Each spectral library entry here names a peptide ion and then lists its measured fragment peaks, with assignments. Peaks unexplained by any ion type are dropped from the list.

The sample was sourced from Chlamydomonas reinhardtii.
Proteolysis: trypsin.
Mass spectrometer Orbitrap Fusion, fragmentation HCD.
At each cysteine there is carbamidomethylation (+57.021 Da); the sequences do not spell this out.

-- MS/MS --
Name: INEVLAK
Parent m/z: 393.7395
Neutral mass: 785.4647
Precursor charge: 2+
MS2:
129.102;40.1 = y1-H2O
130.086;14.5 = y1-NH3
147.113;32.3 = y1
200.139;11.8 = a2
201.123;29.4 = y2-NH3
211.107;16.4 = b2-NH3
218.150;42.5 = y2
228.134;10.2 = b2
331.234;41.2 = y3
343.161;65.9 = internal-NEV
357.175;8.8 = b3
430.302;36.1 = y4
456.245;13.1 = b4
541.334;12.7 = y5-H2O
559.345;31.7 = y5
656.361;25.6 = y6-NH3
673.388;100.0 = y6
Match confidence: confident

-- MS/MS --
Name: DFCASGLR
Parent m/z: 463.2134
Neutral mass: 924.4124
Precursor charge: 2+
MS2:
120.081;17.9 = immonium F
133.043;22.1 = immonium C(cam)
175.119;16.8 = y1
204.080;4.5 = internal-CA-CO
232.075;3.9 = internal-CA
235.108;100.0 = a2
245.092;2.5 = b2-H2O
263.102;9.4 = b2
271.176;4.5 = y2-NH3
288.202;5.8 = y2
323.161;3.8 = y6-H2O++
328.198;2.5 = y3-NH3
332.165;15.3 = y6++
345.224;7.9 = y3
376.129;2.8 = internal-CASG
423.133;8.9 = b3
432.256;44.9 = y4
486.268;3.2 = y5-NH3
503.293;78.4 = y5
645.313;2.6 = y6-H2O
646.298;5.7 = y6-NH3
663.324;94.6 = y6
Match confidence: confident